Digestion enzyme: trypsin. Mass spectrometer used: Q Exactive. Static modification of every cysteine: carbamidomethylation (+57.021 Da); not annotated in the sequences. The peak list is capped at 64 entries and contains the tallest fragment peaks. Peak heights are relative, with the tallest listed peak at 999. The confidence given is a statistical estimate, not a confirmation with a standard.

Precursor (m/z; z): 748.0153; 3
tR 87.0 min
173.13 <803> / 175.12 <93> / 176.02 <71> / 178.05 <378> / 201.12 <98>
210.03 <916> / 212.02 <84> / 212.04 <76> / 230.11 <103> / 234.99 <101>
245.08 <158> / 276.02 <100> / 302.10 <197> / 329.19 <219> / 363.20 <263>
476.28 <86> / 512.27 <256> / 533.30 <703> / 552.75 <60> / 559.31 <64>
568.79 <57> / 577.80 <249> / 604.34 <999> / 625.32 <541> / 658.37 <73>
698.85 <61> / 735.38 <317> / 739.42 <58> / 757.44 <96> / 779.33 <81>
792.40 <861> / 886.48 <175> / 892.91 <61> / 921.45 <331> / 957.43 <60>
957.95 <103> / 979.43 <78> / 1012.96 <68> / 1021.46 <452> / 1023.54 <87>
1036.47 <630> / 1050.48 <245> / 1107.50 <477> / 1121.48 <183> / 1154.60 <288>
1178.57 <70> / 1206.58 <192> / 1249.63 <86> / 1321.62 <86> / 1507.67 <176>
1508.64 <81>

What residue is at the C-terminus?
That is arginine (R).

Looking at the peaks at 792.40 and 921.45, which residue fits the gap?
The residue mass of glutamate (E) is 129.04, which matches the gap of 129.05.

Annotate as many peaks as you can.
175.12 [y(1)], 363.20 [y(3)], 476.28 [y(4)], 533.30 [y(5)], 604.34 [y(6)], 735.38 [y(7)], 792.40 [y(8)], 921.45 [y(9)], 1036.47 [y(10)], 892.91 [y(17) 2+], 957.43 [y(18) 2+], 1021.46 [y(19) 2+], 201.12 [b(2)], 1050.48 [b(9)], 1107.50 [b(10)], 1206.58 [b(11)], 1507.67 [b(14)], 1012.96 [y(19)-NH3 2+], 173.13 [a(2)], 245.08 [int(DE)], 302.10 [int(DEG)]

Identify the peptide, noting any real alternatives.
SIQEYRDSAGVDEGMAGLSTR (confidence 99%)

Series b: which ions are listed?
b2, b9, b10, b11 and b14.

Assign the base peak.
For m/z 604.34, the assignment is y(6): the last 6 residues (AGLSTR), charge 1+.

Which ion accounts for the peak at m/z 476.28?
The m/z 476.28 peak is y(4), meaning the last 4 residues (LSTR), charge 1+.

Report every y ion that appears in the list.
y1, y3, y4, y5, y6, y7, y8, y9, y10, y17, y18 and y19.